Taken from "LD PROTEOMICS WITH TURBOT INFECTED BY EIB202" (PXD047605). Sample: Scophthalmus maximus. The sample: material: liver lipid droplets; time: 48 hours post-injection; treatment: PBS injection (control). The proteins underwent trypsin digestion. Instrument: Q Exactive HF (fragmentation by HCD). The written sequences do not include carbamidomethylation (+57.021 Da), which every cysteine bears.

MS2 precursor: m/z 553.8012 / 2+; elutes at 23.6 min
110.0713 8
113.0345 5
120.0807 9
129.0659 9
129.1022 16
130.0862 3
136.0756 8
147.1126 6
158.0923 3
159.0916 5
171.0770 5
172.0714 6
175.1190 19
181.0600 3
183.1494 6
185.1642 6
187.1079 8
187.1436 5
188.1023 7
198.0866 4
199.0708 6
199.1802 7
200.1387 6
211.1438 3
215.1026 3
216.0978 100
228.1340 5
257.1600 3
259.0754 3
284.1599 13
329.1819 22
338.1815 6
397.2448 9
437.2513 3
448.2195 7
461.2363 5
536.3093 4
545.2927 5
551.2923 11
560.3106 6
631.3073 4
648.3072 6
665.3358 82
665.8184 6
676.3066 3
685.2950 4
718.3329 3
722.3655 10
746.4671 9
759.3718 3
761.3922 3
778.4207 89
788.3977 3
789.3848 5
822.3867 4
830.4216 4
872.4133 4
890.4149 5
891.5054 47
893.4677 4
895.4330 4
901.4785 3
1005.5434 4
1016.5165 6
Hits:
#1 TNIINNVYR 99%
Modifications: none
Formula: C48H79N15O15
Theoretical neutral mass: 1105.5880 Da
Mass error: -0.1 ppm
Matched intensity: 64%
Cleavages seen: 8 of 8
Measured neutral mass: 1105.588 Da
Order not shown by the fragments: none
Fragment annotation: y1 = 175.1190; y2 = 338.1815; y3 = 437.2513; y4 = 551.2923; y5 = 665.3358; y6 = 778.4207; y7 = 891.5054; y8 = 1005.5434; b2 = 216.0978; b3 = 329.1819; y1-17 = 158.0923; y5-17 = 648.3072; y6-17 = 761.3922; b2-18 = 198.0866; b2-17 = 199.0708; a2 = 188.1023; parent-17(2+) = 545.2927; int. NI-28 = 200.1387; int. NI = 228.1340; imm Y = 136.0756